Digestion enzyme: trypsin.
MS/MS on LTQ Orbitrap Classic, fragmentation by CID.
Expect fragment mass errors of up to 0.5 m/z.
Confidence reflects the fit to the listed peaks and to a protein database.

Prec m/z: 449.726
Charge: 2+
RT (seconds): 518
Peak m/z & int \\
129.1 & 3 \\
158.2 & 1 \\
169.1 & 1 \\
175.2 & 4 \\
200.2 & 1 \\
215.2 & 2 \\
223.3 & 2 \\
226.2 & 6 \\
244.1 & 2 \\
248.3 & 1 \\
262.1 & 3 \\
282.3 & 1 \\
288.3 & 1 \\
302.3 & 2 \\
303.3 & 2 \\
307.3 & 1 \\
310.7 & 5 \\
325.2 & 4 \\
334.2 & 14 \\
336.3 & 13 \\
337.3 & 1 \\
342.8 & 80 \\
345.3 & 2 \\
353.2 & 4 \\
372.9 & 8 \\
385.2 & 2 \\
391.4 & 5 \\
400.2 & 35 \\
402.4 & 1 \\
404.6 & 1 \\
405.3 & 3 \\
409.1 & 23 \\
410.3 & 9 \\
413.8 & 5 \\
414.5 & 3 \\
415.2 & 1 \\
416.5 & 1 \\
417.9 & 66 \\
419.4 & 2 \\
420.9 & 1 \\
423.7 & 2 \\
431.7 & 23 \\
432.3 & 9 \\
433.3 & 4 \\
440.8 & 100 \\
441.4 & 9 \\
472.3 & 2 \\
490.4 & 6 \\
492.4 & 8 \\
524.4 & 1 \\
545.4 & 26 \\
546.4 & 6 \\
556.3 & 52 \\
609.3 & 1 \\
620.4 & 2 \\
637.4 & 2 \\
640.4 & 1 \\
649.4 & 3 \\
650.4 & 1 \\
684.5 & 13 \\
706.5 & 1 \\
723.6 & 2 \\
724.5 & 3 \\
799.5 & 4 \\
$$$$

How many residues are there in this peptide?
The peptide has 7 residues.

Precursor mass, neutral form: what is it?
It is 897.437 Da, since (m/z − 1.00728) × 2 gives that value.

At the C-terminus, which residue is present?
Arginine (R)

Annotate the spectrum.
{"y1": 175.2, "y2": 262.1, "y3": 409.1, "y4": 556.3, "y5": 684.5, "y5(2+)": 342.8, "y6": 799.5, "y6(2+)": 400.2, "b2": 215.2, "b4": 490.4, "b6": 724.5, "y2-H2O": 244.1, "b3-H2O": 325.2, "b4-H2O": 472.3, "parent-H2O(2+)": 440.8, "y3+i": 410.3}

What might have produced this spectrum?
VDKFM[Oxidation]SR (very high, 99%)

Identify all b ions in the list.
b2, b4 and b6.